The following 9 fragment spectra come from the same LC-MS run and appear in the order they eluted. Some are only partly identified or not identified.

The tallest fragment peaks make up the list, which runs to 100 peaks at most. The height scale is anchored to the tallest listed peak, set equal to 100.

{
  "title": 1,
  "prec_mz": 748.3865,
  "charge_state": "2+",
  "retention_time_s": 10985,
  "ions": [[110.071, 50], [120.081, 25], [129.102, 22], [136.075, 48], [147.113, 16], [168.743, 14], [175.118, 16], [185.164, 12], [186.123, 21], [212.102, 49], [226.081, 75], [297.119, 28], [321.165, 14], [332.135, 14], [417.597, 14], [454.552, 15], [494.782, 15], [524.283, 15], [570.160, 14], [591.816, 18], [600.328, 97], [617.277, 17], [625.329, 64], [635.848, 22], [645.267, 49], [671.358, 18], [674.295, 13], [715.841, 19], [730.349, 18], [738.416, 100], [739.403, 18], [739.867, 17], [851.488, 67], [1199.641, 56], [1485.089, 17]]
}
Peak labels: {"110.071": "H immonium", "120.081": "F immonium", "175.118": "y1", "212.102": "int(PN)", "226.081": "b3", "297.119": "b4", "494.782": "y8^2", "524.283": "y4", "591.816": "y10-NH3^2", "600.328": "y10^2", "617.277": "a7", "625.329": "y5", "635.848": "y11^2", "645.267": "b7", "671.358": "y12^2", "738.416": "y6", "739.867": "precursor-NH3^2", "851.488": "y7", "1199.641": "y10"}
Proposed sequence: GN[Ammonia-loss]AAPNHIITFTTR
How sure: 75%

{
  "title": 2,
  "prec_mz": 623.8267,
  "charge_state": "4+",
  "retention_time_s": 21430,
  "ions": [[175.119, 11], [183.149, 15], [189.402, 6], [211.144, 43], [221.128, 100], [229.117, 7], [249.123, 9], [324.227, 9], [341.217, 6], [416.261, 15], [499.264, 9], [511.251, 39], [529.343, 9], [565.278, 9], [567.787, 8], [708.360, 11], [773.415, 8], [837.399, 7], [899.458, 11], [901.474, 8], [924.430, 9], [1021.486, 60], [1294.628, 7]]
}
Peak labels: {"175.119": "y1", "221.128": "a2", "249.123": "b2", "324.227": "int(ILP)", "341.217": "int(NIL)", "511.251": "y8^2", "565.278": "b10-H2O^2", "567.787": "y9^2", "708.360": "y5", "837.399": "y6", "924.430": "y7", "1021.486": "y8"}
Proposed sequence: TFTEN[Deamidated]GRNILPILPSEEFKER at M+1
How sure: 75%
Next best: TFTENGRN[Deamidated]ILPILPSEEFKER at M+1 (confidence 15%)
Protein match: Glutamate dehydrogenase (TRIADDRAFT_36699, B3SB32)

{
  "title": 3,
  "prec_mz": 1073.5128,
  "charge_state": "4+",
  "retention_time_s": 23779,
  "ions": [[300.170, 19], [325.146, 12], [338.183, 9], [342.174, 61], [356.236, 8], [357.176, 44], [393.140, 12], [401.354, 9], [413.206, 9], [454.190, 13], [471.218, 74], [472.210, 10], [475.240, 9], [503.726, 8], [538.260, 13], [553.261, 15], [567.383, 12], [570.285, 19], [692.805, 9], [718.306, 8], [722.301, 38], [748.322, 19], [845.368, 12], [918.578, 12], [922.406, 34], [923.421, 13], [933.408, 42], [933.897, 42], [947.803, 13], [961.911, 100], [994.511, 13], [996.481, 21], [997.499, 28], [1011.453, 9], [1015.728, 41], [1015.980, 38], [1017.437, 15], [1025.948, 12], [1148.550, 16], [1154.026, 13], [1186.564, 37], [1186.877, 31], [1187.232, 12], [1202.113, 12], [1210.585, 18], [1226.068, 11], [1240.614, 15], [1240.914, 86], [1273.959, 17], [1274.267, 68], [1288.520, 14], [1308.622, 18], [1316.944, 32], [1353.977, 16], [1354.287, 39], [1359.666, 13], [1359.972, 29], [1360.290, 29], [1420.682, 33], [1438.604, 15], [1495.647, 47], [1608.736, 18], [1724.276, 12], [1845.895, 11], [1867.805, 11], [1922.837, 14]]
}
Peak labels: {"325.146": "b3-NH3", "338.183": "y2", "342.174": "b3", "357.176": "int(VQE)", "393.140": "int(YND)", "454.190": "b4-NH3", "471.218": "b4", "475.240": "y3", "553.261": "b5-NH3", "570.285": "b5", "722.301": "y5", "748.322": "y13^2", "922.406": "y7", "933.408": "y16^2", "961.911": "y17^2", "1017.437": "y18-NH3^2", "1025.948": "y18^2", "1420.682": "y26^2", "1438.604": "y12", "1495.647": "y13", "1608.736": "y14", "1922.837": "y17"}
Proposed sequence: NVQEVYNDIENMPKPVIAAIQGPC[Carbamidomethyl]LGGGC[Carbamidomethyl]ELSLSC[Carbamidomethyl]HYR at M+2
How sure: 85%
Share of listed intensity explained: 42% | Backbone bonds with an ion: 14 of 37 | Protein match: enoyl-CoA hydratase (TRIADDRAFT_58079, B3S2M5) | Residues whose order the peaks leave open: N1-Q3, Y6-M12, P13-I20, P23-C24, G27-L31, S32-L33, S34-C35, Y37-R38

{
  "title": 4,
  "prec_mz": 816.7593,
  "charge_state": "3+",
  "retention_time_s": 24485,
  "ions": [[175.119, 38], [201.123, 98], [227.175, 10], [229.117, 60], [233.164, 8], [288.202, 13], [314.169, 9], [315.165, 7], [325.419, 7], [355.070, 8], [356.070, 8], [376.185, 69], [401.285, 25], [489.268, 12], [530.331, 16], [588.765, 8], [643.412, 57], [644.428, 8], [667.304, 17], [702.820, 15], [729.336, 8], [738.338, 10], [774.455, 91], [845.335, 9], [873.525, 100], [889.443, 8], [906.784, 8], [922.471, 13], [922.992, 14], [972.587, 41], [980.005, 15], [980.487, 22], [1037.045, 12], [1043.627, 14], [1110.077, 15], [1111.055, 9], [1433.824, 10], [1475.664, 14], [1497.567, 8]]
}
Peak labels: {"175.119": "y1", "201.123": "a2", "227.175": "int(LL)", "229.117": "b2", "288.202": "y2", "376.185": "b3", "401.285": "y3", "489.268": "b4", "530.331": "y4", "643.412": "y5", "667.304": "b11^2", "702.820": "b12^2", "729.336": "b13-H2O^2", "738.338": "b13^2", "774.455": "y6", "873.525": "y7", "922.471": "y16^2", "972.587": "y8", "980.005": "y17^2", "1043.627": "y9", "1110.077": "y19^2", "1475.664": "b13"}
Proposed sequence: DIFIDSQRNDEAAVVMLELLR at M+1
How sure: 99%
Share of listed intensity explained: 82% | Backbone bonds with an ion: 14 of 20 | Protein match: Eukaryotic translation initiation factor 3 subunit M (TRIADDRAFT_63476, B3RK58) | Residues whose order the peaks leave open: D1-I2, S6-E11

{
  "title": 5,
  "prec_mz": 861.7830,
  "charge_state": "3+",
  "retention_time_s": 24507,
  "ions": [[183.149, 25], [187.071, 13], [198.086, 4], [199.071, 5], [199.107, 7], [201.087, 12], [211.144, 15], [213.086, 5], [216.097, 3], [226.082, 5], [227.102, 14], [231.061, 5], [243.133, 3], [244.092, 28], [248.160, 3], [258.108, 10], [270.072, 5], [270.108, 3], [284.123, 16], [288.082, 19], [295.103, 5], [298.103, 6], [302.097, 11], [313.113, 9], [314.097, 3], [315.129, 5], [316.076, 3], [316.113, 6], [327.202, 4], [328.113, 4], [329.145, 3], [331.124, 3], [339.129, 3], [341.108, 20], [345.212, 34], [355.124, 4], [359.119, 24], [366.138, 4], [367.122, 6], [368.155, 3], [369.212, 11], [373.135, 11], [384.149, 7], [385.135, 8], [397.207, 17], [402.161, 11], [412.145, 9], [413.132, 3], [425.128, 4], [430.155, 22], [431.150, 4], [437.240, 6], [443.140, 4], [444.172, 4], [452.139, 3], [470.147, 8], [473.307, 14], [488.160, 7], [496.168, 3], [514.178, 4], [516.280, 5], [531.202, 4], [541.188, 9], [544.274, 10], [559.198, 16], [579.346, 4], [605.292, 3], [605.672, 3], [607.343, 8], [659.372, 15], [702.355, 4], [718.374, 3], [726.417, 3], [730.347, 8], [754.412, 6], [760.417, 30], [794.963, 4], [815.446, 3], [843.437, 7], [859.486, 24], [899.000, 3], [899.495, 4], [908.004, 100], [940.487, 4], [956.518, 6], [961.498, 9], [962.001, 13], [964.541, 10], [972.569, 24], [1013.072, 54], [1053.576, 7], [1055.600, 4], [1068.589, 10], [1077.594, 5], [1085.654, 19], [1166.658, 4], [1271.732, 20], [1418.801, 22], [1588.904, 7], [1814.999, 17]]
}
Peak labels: {"183.149": "int(PL-CO)", "187.071": "b2", "199.107": "int(PT)", "201.087": "int(AE)", "211.144": "int(PL)", "227.102": "int(EP)", "231.061": "int(DD)", "244.092": "int(DGA)", "248.160": "y2", "258.108": "int(GAE)", "284.123": "int(PEG)", "288.082": "int(DDG)", "302.097": "b3", "327.202": "y3-H2O", "331.124": "a4", "341.108": "b4-H2O", "345.212": "y3", "359.119": "b4", "373.135": "int(DGAE)", "397.207": "int(LPEG)", "402.161": "a5", "412.145": "b5-H2O", "430.155": "b5", "437.240": "int(EPLP)", "473.307": "y4", "531.202": "a6", "541.188": "b6-H2O", "544.274": "int(PEGLF)", "559.198": "b6", "607.343": "int(PLPEGL)", "659.372": "y6", "760.417": "y7", "794.963": "y14^2", "859.486": "y8", "899.000": "y16-H2O^2", "899.495": "y16-NH3^2", "908.004": "y16^2", "964.541": "y17^2", "972.569": "y9", "1013.072": "y18^2", "1068.589": "y19-H2O^2", "1077.594": "y19^2", "1085.654": "y10", "1271.732": "y11", "1418.801": "y12", "1588.904": "y14", "1814.999": "y16"}
Proposed sequence: ADDGAEPLPEGLFWLLVTGEKPTK
How sure: 99%
Share of listed intensity explained: 74% | Backbone bonds with an ion: 18 of 23 | Protein match: Citrate synthase (TRIADDRAFT_54073, B3RR13) | Specificity: one end was not made by the enzyme | Residues whose order the peaks leave open: A1-D2, P9-E10, G11-L12, G19-E20, T23-K24

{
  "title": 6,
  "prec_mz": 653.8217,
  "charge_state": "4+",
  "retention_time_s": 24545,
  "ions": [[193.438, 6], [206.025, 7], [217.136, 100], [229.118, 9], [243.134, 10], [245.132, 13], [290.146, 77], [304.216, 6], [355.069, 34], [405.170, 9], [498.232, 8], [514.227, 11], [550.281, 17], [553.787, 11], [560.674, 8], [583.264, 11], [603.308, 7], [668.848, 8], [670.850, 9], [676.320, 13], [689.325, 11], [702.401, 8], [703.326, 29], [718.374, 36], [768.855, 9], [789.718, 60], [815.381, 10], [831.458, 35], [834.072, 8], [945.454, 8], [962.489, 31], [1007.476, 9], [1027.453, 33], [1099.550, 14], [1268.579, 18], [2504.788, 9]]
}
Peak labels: {"217.136": "a2", "229.118": "int(EV)", "245.132": "b2", "290.146": "y2", "405.170": "y3", "498.232": "int(PERD)", "550.281": "y9^2", "670.850": "y11^2", "718.374": "y6", "789.718": "y19^3", "831.458": "y7", "962.489": "y8", "1099.550": "y9"}
Proposed sequence: LMPERDWEVDIQHMISLIDDR at M+1
How sure: 90%
Share of listed intensity explained: 60% | Backbone bonds with an ion: 8 of 20 | Protein match: Tyrosine aminotransferase (TRIADDRAFT_35383, B3RJH2) | Residues whose order the peaks leave open: L1-M2, P3-D10, I11-Q12, S16-I18, D20-R21

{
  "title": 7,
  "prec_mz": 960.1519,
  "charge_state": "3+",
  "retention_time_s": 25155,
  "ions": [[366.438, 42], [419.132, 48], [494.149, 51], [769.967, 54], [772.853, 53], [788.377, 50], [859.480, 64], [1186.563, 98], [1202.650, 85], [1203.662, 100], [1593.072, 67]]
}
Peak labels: {"788.377": "b14^2", "859.480": "y7", "1186.563": "b11", "1202.650": "y10", "1203.662": "y10 13C"}
Proposed sequence: KIDGAEDQETVFQNVETILEEVLEK at M+2
How sure: 60%

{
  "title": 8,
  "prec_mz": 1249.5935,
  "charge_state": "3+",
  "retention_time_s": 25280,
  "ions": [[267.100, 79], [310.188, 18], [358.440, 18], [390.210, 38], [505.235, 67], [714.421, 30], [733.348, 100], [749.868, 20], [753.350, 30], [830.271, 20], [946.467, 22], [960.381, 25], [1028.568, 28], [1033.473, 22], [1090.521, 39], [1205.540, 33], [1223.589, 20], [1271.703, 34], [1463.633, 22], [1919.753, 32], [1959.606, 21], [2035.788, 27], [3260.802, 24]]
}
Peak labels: {"390.210": "y3", "505.235": "y4", "714.421": "b6", "733.348": "y6", "946.467": "y8", "960.381": "y17^2", "1028.568": "b9", "1033.473": "y9", "1090.521": "y10", "1205.540": "y11", "1463.633": "y13", "1919.753": "y17"}
Proposed sequence: QLPYLVSNLIEILDVDPDDEEEDGSNVDLDSQR at M+2
How sure: 90%
Share of listed intensity explained: 60% | Backbone bonds with an ion: 11 of 32 | Protein match: AAA+ ATPase domain-containing protein (TRIADDRAFT_49668, B3RLD8) | Residues whose order the peaks leave open: Q1-V6, S7-L9, I10-D16, P17-E20, N26-V27, D28-L29, S31-R33

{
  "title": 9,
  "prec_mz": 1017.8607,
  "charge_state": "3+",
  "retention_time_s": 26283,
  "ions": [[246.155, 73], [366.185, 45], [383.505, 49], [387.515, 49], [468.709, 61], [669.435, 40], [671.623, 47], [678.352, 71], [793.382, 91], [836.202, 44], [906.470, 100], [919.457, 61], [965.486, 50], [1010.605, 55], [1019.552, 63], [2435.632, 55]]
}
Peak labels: {"246.155": "y2", "678.352": "y6", "793.382": "y7", "906.470": "y8", "1019.552": "y9"}
Proposed sequence: MAVAFNTTVPDLENELTALILDGFIDAR at M+2
How sure: 60%

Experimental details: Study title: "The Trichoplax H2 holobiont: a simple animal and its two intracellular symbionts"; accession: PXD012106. Sample from Trichoplax sp. H2. FASP digestion of pooled Trichoplax (10 or 30 animals), 0.8-3 ug peptide, nanoLC 75 cm C18 column with 460 min gradient, Q Exactive Plus. Sample details: material: whole animals. The proteins underwent trypsin digestion. Dissociation method: HCD.